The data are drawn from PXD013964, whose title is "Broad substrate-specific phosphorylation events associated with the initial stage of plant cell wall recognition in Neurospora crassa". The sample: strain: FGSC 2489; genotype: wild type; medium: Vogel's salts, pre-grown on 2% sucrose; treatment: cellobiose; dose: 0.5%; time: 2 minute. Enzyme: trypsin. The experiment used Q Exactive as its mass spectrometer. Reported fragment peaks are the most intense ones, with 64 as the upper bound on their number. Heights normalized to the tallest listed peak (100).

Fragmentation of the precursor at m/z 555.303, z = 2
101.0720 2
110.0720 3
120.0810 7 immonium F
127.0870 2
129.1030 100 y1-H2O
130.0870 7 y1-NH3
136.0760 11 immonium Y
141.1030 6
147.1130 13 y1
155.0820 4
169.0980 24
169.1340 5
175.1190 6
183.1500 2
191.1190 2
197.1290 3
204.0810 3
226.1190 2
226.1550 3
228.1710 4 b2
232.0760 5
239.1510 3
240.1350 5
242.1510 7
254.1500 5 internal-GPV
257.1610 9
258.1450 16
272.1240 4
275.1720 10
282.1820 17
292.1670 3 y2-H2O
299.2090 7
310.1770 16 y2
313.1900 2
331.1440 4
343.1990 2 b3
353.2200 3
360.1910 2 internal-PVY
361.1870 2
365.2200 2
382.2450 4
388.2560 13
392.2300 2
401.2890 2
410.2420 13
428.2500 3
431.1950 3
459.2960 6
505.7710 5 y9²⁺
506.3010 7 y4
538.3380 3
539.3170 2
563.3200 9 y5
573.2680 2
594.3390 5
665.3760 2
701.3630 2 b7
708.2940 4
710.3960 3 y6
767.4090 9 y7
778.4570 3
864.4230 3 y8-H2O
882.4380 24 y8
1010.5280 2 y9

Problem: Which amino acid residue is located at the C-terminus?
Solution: The residue is lysine (K).

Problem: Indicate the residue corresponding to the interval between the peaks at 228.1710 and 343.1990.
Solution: Gap of 115.0280 observed, consistent with residue mass 115.0269 for aspartate (D).

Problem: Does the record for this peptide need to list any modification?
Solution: Negative.

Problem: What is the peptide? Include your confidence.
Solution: VKDGFGPVYK - 0.99

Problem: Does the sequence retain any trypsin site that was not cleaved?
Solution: 1, C-terminal to K2.

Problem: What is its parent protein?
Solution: Threonine synthase (NCU03425, Q1K5C3), residues 411 to 420.